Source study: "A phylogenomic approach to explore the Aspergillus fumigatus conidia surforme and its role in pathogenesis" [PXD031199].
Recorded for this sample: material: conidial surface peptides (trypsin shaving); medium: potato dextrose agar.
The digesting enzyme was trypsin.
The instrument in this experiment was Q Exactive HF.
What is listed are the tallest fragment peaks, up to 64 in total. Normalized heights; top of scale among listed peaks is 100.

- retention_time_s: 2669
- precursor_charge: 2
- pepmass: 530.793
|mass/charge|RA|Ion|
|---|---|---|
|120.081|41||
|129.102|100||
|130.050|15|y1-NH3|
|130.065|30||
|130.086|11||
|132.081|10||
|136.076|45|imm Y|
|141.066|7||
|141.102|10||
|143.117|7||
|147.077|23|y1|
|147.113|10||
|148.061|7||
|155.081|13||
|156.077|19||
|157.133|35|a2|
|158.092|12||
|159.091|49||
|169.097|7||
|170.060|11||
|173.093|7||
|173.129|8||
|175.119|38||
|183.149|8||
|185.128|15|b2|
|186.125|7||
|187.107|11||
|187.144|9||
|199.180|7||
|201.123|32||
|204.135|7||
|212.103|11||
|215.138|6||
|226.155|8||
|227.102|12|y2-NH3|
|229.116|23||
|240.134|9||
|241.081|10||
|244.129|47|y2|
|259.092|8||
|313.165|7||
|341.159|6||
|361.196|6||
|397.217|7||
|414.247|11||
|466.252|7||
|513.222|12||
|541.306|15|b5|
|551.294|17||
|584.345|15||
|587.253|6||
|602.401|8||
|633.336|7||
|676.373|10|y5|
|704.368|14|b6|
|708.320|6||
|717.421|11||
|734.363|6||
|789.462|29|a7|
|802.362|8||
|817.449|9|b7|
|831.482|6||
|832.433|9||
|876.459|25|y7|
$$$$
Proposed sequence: ALAERYLPQ
Match confidence: secure
Elemental formula: C48H77N13O14 | Share of listed intensity explained: 29% | Bond coverage: 6 of 8 | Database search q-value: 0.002 | Precursor neutral mass: 1059.571 Da | Order taken from the database: A1-L2, A3-E4